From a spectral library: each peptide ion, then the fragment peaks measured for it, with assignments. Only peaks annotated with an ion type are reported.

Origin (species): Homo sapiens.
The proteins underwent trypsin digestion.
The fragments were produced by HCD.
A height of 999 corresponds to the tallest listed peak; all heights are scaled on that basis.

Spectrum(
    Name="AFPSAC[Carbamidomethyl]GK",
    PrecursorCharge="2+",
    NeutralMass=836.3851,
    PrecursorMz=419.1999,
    peak_list={120.081: (999, "Imm-F"), 129.102: (957, "y_1-H2O"), 130.087: (156, "y_1-NH3"), 133.043: (71, "Imm-C(cam)"), 147.113: (173, "y_1"), 191.118: (565, "a_2"), 204.136: (132, "y_2"), 219.113: (77, "b_2"), 238.120: (62, "int(PSA-H2O)"), 256.130: (73, "int(PSA)"), 310.147: (389, "y_6 2+"), 364.163: (209, "y_3"), 435.201: (165, "y_4"), 522.233: (579, "y_5"), 619.287: (415, "y_6")}
)
Match confidence: 0.99

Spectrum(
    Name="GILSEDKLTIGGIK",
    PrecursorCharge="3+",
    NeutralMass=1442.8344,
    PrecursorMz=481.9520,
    peak_list={129.102: (331, "y_1-H2O"), 130.087: (107, "y_1-NH3"), 143.118: (999, "a_2"), 147.113: (146, "y_1"), 171.113: (155, "b_2"), 173.129: (142, "int(LS-CO)"), 183.113: (56, "int(LS-H2O)"), 201.122: (62, "int(LS)"), 215.140: (78, "int(LT)"), 217.083: (69, "int(SE)"), 317.220: (74, "y_3"), 374.242: (111, "y_4"), 487.332: (69, "y_5"), 528.306: (78, "y_10-H2O 2+"), 580.835: (248, "y_11 2+"), 588.372: (179, "y_6"), 637.372: (95, "y_12 2+"), 685.401: (119, "y_13-NH3 2+"), 701.457: (269, "y_7"), 829.561: (96, "y_8"), 944.566: (116, "y_9")}
)
Match confidence: 0.99

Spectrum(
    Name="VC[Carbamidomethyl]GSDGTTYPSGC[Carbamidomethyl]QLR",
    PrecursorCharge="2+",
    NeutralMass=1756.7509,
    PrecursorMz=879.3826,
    peak_list={175.119: (119, "y_1"), 260.107: (108, "b_2"), 420.119: (79, "int(C[Carbamidomethyl]GSD)"), 720.353: (82, "y_6"), 800.365: (85, "y_7-NH3"), 817.398: (999, "y_7"), 963.437: (62, "y_8-NH3"), 980.464: (240, "y_8"), 1081.506: (307, "y_9"), 1182.561: (92, "y_10"), 1239.572: (211, "y_11"), 1354.611: (93, "y_12"), 1498.653: (243, "y_14")}
)
Match confidence: 0.99

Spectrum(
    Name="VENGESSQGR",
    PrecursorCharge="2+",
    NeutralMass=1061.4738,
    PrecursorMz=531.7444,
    peak_list={112.087: (70, "Imm-R-NH3"), 158.092: (68, "y_1-NH3"), 172.071: (81, "int(NG)"), 175.119: (277, "y_1"), 201.123: (842, "a_2"), 229.118: (430, "b_2"), 232.140: (105, "y_2"), 283.101: (74, "int(ENG-H2O)"), 301.115: (79, "int(ENG)"), 343.171: (57, "y_3-NH3"), 351.663: (32, "y_7-H2O 2+"), 360.199: (112, "y_3"), 447.233: (221, "y_4"), 534.262: (709, "y_5"), 645.290: (35, "y_6-H2O"), 663.305: (157, "y_6"), 702.311: (50, "y_7-H2O"), 720.329: (488, "y_7"), 817.345: (234, "y_8-NH3"), 834.370: (999, "y_8"), 945.404: (60, "y_9-H2O"), 963.417: (223, "y_9")}
)
Match confidence: 0.99